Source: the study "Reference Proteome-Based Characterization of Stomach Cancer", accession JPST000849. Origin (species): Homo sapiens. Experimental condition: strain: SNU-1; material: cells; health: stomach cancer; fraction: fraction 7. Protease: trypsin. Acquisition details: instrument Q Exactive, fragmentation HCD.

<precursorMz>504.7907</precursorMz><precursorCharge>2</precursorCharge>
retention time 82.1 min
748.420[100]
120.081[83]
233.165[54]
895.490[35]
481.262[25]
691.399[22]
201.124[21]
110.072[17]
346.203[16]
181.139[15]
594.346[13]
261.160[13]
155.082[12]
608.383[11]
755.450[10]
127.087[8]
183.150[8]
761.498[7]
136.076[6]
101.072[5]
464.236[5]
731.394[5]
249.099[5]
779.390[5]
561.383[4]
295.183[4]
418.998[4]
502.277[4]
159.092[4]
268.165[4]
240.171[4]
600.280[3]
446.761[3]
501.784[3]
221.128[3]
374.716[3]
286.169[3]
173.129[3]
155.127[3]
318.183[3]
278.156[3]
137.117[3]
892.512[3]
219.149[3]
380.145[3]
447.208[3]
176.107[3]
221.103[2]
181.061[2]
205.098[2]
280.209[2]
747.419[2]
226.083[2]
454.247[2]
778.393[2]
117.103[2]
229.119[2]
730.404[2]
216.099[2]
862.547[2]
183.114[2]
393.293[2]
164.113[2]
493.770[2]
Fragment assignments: 120.081 [F immonium], 127.087 [int. GP-CO], 155.082 [int. GP], 159.092 [W immonium], 164.113 [y1-NH3], 181.139 [y1], 205.098 [int. FG], 233.165 [a2], 261.160 [b2], 268.165 [int. GPI], 278.156 [y2-NH3], 295.183 [y2], 318.183 [b3], 346.203 [y5^2], 374.716 [y6^2], 454.247 [int. GPIW], 464.236 [y3-NH3], 481.262 [y3], 594.346 [y4], 691.399 [y5], 731.394 [y6-NH3], 748.420 [y6], 895.490 [y7]
Peptide: IFGPIWNR[Label:13C(6)]
Estimated confidence: confident
Formula: C43[13C]6H71N13O10; Theoretical neutral mass: 1007.5648 Da; Bonds covered: 7 of 7; Protein match: Glucose-6-phosphate 1-dehydrogenase (G6PD, P11413); Species: Homo sapiens